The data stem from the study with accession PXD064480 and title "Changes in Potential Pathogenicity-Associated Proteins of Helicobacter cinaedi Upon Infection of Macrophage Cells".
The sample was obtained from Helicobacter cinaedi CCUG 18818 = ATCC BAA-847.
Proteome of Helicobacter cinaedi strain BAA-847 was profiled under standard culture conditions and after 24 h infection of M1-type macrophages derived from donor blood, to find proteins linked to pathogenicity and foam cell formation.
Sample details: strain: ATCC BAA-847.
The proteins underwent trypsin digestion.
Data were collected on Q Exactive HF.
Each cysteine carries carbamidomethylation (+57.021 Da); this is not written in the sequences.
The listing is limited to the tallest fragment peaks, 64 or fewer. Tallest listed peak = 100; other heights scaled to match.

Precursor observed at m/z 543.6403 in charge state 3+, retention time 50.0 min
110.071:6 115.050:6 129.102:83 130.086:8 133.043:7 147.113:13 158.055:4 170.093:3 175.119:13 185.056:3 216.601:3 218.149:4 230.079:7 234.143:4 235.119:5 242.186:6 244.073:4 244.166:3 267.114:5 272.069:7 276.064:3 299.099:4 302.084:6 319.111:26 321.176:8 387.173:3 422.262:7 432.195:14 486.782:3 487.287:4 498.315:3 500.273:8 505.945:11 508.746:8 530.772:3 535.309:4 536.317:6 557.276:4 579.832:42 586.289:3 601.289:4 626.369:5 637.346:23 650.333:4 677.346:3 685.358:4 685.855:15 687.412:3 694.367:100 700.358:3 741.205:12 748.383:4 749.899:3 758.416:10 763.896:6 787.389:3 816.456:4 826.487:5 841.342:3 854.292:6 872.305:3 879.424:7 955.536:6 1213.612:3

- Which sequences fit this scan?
  LKNDSVESIQALRR
ID confidence: 99%

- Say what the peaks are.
  y1 +R (175.12); y7²⁺ (422.26); y8²⁺ +E (486.78); y9²⁺ +V (536.32); y10²⁺ +S (579.83); y11²⁺ +D (637.35); y12²⁺ +N (694.37); y13²⁺ +K (758.42); y13³⁺ (505.95); b2 +LK (242.19); y4-NH3 (498.32); y5-NH3 (626.37); y7-NH3 (826.49); y8-NH3 (955.54); y12-H2O²⁺ (685.36); y12-NH3²⁺ (685.86); y13-NH3²⁺ (749.90); int. ND (230.08); y8²⁺ 13C (487.29)